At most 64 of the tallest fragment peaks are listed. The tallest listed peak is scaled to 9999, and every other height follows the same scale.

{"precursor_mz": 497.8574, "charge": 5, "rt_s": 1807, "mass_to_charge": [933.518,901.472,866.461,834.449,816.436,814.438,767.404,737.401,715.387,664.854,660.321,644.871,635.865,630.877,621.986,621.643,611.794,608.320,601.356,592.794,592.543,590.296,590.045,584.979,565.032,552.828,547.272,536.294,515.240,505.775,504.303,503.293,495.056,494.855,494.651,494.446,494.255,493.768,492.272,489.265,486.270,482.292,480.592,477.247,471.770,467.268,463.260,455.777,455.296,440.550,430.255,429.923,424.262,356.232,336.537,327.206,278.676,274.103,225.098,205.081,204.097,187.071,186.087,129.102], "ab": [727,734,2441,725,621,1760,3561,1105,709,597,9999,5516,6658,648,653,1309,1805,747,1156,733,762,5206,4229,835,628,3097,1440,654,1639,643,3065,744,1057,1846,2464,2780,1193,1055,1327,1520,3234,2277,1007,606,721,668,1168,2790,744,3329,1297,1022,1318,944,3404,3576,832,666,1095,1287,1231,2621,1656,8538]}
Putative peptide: KTSRALVADSHPESERISMRQS
Probability: 60%
Measured neutral mass: 2484.251 Da
Matched peaks:
| m/z | ion |
|---|---|
| 440.55 | y11+++ |
| 463.26 | b9-NH3++ |
| 471.77 | b9++ |
| 494.26 | prec-H2O^5 |
| 494.45 | prec-NH3^5 |
| 494.65 | prec-NH3^5 isotope |
| 494.86 | prec-NH3^5 2nd isotope |
| 495.06 | prec-NH3^5 3rd isotope |
| 547.27 | y9++ |
| 611.79 | y10++ |
| 660.32 | y11++ |

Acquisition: Material from Homo sapiens was analysed. The sample: material: frontal cortex; clinical group: Alzheimer's disease. Enzymatic digestion was performed using Lys-N. Setup: Orbitrap Eclipse, HCD.